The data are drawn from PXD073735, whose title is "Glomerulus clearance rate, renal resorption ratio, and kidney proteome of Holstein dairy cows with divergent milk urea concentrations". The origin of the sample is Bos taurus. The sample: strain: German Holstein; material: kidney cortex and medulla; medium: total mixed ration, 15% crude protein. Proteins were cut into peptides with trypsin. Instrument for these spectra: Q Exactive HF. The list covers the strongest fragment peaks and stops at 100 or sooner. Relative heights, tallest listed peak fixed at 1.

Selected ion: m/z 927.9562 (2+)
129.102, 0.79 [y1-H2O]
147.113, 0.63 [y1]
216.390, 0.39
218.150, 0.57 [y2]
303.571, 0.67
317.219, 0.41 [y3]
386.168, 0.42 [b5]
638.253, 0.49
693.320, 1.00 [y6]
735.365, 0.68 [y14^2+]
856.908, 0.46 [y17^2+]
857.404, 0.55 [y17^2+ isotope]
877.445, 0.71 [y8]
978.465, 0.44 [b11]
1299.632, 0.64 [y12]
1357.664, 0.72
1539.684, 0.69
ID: AAAGDLGGDHLALSC[Propionamide]DVAK, probability 90%
Modified residues: propionamide on C15 | Error: +2.0 ppm | Cleavages seen: 8 of 18 | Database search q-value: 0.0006 | Taxon: Bos taurus | Observed mass: 1853.898 Da